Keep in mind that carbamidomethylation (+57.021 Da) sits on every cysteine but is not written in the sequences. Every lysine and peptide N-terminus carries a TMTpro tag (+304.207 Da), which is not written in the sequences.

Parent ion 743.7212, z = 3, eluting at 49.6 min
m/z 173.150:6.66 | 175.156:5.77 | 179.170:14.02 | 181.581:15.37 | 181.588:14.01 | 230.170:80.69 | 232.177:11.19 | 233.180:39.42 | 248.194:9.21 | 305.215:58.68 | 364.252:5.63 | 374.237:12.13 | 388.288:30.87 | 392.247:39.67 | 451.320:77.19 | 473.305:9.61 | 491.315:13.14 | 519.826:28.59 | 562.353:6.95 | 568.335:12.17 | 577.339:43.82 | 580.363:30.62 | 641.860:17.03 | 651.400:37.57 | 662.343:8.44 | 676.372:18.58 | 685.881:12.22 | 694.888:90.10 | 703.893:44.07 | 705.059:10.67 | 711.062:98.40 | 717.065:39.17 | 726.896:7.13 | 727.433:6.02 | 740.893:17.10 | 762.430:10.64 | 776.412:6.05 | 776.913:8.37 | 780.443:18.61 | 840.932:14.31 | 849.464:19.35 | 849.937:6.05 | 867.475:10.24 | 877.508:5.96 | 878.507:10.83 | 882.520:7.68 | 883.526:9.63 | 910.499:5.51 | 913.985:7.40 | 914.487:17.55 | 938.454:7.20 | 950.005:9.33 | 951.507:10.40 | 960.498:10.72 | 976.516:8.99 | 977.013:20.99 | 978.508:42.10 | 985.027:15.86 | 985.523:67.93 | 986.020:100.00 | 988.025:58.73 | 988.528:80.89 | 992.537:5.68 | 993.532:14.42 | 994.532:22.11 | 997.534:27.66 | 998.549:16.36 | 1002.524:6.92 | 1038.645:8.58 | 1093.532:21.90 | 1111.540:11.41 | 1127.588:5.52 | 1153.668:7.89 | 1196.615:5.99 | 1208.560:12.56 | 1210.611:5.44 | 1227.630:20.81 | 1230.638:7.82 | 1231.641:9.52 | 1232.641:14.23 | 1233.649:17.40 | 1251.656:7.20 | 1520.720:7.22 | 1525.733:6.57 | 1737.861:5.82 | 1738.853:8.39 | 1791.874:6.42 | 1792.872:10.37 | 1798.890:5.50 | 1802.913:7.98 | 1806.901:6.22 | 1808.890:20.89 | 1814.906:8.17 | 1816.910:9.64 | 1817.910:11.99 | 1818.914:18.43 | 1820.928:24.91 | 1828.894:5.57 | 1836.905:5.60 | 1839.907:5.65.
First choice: SVKDDES(+79.97)EAEK 0.99
PTMs: phosphorylation on S7
Formula: C73[13C]21H157N16[15N]6O36P
Mass error: +1.0 ppm
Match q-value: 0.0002
Protein: RNA-binding protein musashi, putative (PF3D7_0916700, Q8I2Y5)
Observed mass: 2228.142 Da
Order not shown by the fragments: K3-D4
What each peak is:
  451.32 y1
  580.36 y2
  651.40 y3
  780.44 y4
  1738.85 y9
  392.25 b1
  491.32 b2
  1038.65 b4
  519.83 b4++
  1153.67 b5
  577.34 b5++
  641.86 b6++
  562.35 y2-H2O
  762.43 y4-H2O
  849.46 y5-H3PO4
  978.51 y6-H3PO4
  1093.53 y7-H3PO4
  1208.56 y8-H3PO4
  473.31 b2-H2O
  568.34 b5-H2O++
  676.37 b7-H3PO4++
  740.89 b8-H3PO4++
  776.41 b9-H3PO4++
  840.93 b10-H3PO4++
  364.25 a1
  711.06 prec-H3PO4+++
  305.22 cleaved tag
  776.91 b9-H3PO4++ isotope

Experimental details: The sample originates from Plasmodium falciparum 3D7. Sample conditions: strain: 3D7; material: schizonts; treatment: compound 2 for 2 h then washout for 15 min; extract: phosphopeptides (SMOAC TiO2 and Fe-NTA), high pH reversed-phase fraction; tmt mix: PKG-GFP control, pkg T695A and pkg T695E lines (rapamycin treated), 3 biological x 2 technical replicates; fraction: 4. Digestion was done with trypsin. Measured on Orbitrap Eclipse (HCD).